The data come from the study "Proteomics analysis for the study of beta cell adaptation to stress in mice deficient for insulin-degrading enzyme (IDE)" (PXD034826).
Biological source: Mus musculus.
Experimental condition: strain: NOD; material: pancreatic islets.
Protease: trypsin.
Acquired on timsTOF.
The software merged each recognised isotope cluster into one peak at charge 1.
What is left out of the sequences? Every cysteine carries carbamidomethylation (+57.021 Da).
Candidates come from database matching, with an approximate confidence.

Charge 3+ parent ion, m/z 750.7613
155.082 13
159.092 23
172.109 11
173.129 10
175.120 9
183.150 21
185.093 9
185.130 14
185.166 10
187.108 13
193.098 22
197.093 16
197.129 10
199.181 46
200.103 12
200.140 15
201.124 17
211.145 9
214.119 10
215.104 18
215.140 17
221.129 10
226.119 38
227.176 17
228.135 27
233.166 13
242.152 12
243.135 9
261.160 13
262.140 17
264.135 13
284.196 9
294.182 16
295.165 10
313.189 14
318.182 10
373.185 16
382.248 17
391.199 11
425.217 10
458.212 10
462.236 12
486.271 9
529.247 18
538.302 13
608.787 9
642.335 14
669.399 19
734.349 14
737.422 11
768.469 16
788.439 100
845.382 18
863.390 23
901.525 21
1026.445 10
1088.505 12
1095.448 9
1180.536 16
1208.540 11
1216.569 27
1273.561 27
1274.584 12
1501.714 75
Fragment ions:
ion	m/z
a_2	172.109
b_2	200.103
y_2-H2O	227.176
b_3	313.189
y_3	382.248
y_6	669.399
b_7-NH3	737.422
y_7	768.469
Likeliest peptide: QAIVDKVPSVSSSALVSSLHLL, 60%
Precursor neutral mass: 2249.262 Da